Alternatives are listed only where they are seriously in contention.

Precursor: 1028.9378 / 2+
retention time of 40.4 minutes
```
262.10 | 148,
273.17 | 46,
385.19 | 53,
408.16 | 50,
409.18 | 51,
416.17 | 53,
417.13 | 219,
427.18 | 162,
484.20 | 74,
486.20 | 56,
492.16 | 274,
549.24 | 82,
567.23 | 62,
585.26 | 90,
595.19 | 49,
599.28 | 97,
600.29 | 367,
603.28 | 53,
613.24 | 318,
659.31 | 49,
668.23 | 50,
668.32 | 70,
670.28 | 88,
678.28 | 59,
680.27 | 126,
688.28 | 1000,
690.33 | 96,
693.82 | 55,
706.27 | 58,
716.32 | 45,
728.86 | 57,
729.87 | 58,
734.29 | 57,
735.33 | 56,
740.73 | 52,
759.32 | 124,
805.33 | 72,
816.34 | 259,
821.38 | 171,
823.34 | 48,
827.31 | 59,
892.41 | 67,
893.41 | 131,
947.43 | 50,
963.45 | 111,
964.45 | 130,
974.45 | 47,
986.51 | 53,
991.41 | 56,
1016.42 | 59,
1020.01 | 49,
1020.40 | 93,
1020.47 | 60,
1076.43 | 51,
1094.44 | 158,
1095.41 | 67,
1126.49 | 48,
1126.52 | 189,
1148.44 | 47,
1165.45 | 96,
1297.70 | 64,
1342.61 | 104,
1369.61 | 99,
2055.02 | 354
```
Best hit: ILNMAM(ox)MAAYDQPVDDGEG 50%; or ILNM(ox)AMMAAYDQPVDDGEG 45%
The site of the modification is ambiguous.
Protein: NADP-dependent malic enzyme (CCNA_03663, A0A0H3CFK2) | Taxon: Caulobacter vibrioides | Measured neutral mass: 2055.861 Da
Ion assignments (top candidate):
262.10,y_3 +GEG
492.16,y_5 +DD
688.28,y_7 +PV
816.34,y_8 +Q
1094.44,y_10 +YD
1165.45,y_11 +A
690.33,b_6
821.38,b_7 +M
892.41,b_8 +A
963.45,b_9 +A
1126.52,b_10 +Y
1369.61,b_12 +DQ
670.28,y_7-H2O
1076.43,y_10-H2O
1148.44,y_11-NH3
417.13,int(DDGE)
427.18,int(PVDD)
484.20,int(PVDDG)
613.24,int(PVDDGE)
964.45,b_9 isotope

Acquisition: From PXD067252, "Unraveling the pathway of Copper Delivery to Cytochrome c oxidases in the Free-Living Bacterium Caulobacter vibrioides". The sample originates from Caulobacter vibrioides NA1000. Recorded for this sample: strain: NA1000; material: whole cells. The digest was prepared with trypsin. Spectra from timsTOF Pro.